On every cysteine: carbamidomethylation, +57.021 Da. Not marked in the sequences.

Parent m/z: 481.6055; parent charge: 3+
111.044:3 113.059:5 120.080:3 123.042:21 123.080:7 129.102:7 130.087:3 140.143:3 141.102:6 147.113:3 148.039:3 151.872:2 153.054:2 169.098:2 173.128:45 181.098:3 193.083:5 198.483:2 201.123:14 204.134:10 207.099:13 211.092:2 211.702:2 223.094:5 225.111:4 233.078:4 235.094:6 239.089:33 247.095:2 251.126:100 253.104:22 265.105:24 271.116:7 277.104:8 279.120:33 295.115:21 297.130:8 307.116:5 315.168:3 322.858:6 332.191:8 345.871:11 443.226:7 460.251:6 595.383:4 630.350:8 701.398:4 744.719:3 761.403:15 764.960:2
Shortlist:
  APTVILM(+15.99)AGLQGAGK 0.90
Chemical formula: C63H111N17O19S
Calculated monoisotopic mass: 1441.7963 Da
Mass error: -1.1 ppm
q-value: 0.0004
Order not shown by the fragments: A1-P2, T3-L6, G9-L10, G12-A13
Assignments: y(1) +K = 147.113; y(2) +G = 204.134; y(4) +GA = 332.191; y(5) +Q = 460.251; y(7) +GL = 630.350; y(8) +A = 701.398; b(2) +AP = 169.098; b(6) = 595.383; y(1)-H2O = 129.102; y(1)-NH3 = 130.087; y(4)-NH3 = 315.168; y(5)-NH3 = 443.226; a(2) = 141.102

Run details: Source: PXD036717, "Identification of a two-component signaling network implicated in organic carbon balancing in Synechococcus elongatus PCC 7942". Species: Synechococcus elongatus PCC 7942 = FACHB-805. Sample conditions: strain: PCC 7942; material: cells; genotype: sucrose export strain (CscB-SPS); extract: streptavidin-enriched biotinylated proteins; comparison: CikB-APEX2 bait versus parent strain without fusion. The peptides come from proteins digested with trypsin. Source instrument: Q Exactive. These are deconvoluted peaks, so an ion of higher charge, the precursor included, can appear at its 1+ m/z.